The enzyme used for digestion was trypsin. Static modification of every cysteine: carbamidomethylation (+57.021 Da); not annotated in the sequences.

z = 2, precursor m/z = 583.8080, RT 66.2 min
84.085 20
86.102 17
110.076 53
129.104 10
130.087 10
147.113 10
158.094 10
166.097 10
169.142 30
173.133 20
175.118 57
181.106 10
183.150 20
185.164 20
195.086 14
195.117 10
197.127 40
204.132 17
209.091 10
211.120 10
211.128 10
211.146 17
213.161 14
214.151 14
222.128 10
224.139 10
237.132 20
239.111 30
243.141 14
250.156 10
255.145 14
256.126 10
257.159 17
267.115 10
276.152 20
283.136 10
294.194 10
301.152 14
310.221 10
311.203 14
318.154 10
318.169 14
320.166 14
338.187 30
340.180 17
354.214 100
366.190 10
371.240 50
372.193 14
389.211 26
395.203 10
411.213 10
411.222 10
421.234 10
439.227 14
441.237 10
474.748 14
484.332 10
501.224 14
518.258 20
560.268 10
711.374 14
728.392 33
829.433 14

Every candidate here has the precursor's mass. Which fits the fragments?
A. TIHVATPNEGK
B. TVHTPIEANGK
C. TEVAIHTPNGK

Candidate B. b and y ion matches: 2 for A, 9 for B and 3 for C.

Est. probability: 0.99
Fragment matches: y1-H2O (129.104), y1-NH3 (130.087), y1 (147.113), a2 (173.133), y2 (204.132), y3-NH3 (301.152), y3 (318.169), b3-H2O (320.166), b3 (338.187), int PIE (340.180), y4-NH3 (372.193), y4 (389.211), int PIEA (411.222), b4 (439.227), int TPIE (441.237), y9-H2O²⁺ (474.748), y5-NH3 (501.224), y5 (518.258), y7-NH3 (711.374), y7 (728.392), y8 (829.433)